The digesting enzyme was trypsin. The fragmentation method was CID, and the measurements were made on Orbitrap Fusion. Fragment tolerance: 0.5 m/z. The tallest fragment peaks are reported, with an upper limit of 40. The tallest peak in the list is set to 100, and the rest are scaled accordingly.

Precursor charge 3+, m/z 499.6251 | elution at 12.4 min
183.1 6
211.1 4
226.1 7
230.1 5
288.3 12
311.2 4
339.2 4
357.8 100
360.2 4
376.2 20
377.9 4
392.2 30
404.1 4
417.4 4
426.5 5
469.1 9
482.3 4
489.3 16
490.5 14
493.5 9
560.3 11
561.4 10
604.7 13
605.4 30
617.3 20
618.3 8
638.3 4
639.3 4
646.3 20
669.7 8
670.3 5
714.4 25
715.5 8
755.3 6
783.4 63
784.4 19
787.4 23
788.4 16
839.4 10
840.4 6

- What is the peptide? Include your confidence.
  (+229.16)-ETGEHPGALK(+229.16)
Confidence in the match: very high, 99%

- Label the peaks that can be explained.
  357.8 (y5²⁺), 783.4 (b5), 392.2 (b5²⁺), 714.4 (y5), 376.2 (y1), 617.3 (y4), 646.3 (b4), 784.4 (b5+i), 489.3 (y2), 560.3 (y3), 469.1 (b7²⁺), 493.5 (precursor-H2O³⁺), 715.5 (y5+i), 426.5 (y6²⁺)